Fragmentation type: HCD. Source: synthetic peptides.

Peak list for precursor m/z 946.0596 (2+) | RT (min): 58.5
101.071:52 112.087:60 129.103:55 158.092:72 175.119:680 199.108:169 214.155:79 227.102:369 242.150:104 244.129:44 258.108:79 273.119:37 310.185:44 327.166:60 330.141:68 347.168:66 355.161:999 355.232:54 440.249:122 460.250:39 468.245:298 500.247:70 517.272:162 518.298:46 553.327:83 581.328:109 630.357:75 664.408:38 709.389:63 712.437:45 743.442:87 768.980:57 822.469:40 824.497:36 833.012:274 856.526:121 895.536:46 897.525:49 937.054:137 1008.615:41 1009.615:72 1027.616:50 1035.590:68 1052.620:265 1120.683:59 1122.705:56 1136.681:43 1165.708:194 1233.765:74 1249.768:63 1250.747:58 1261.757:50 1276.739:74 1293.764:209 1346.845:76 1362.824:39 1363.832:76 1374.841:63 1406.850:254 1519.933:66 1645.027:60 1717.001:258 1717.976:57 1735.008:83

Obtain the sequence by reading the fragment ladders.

The precursor is at m/z 946.0596, its charge is 2+, and its neutral mass is 1890.105 Da.

With water plus a proton (19.018) as the starting point, the y ladder from the C-terminus reads:
y1 175.119: +156.101 = R
y3 347.168: +172.049 = tentatively D + G, order unknown
y4 460.250: +113.082 = L/I
y5 517.272: +57.022 = G
y6 630.357: +113.085 = L/I
y7 743.442: +113.085 = L/I
y8 856.526: +113.084 = L/I
Mass difference, last y ion to MH+: 1034.59 = residues not identified by this step

b series (read from the N-terminus; start 1.007, a proton):
b2 227.102: +226.095 = tentatively E + P, order unknown
b3 355.161: +128.059 = Q
b4 468.245: +113.084 = L/I
b5 581.328: +113.083 = L/I
b6 709.389: +128.061 = Q
b7 822.469: +113.080 = L/I
b9 1035.590: +213.121 = tentatively G + R, or N + V, order unknown
b11 1261.757: +226.167 = a gap consistent with L/I + L/I
b12 1374.841: +113.084 = L/I
b ion 1717.001: +342.160 = residues not identified by this step
What is left from the last b ion to MH+ less water: 156.10 = R

Putting the steps together: {226.095}QLLQL{213.121}LLLGL{172.049}R. This is not a full sequence. Any L could be I.

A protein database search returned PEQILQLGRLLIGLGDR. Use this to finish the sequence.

PE weighs 226.095, for the gap of 226.095.
GR weighs 213.123, for the gap of 213.121.
GD weighs 172.048, for the gap of 172.049.
Its calculated mass is 1890.105 Da, and the precursor gives 1890.105.

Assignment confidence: 99%
Fragment matches: Q immonium 101.071, R-NH3 immonium 112.087, y1-NH3 158.092, y1 175.119, a2 199.108, int. QI-CO 214.155, b2 227.102, int. QI 242.150, int. EQ 258.108, y2-NH3 273.119, a3 327.166, y3-NH3 330.141, y3 347.168, b3 355.161, int. QIL 355.232, a4 440.249, y4 460.250, b4 468.245, y5-NH3 500.247, y5 517.272, b9++ 518.298, b5 581.328, y6 630.357, b6 709.389, y13++ 712.437, y7 743.442, y14++ 768.980, b7 822.469, y15-NH3++ 824.497, y15++ 833.012, y8 856.526, y16++ 897.525, parent-H2O++ 937.054, b9 1035.590, y10-NH3 1052.620, y11-NH3 1165.708, a11 1233.765, b11 1261.757, y12-NH3 1293.764, a12 1346.845, b12 1374.841, y13-NH3 1406.850, y14-NH3 1519.933, b16 1717.001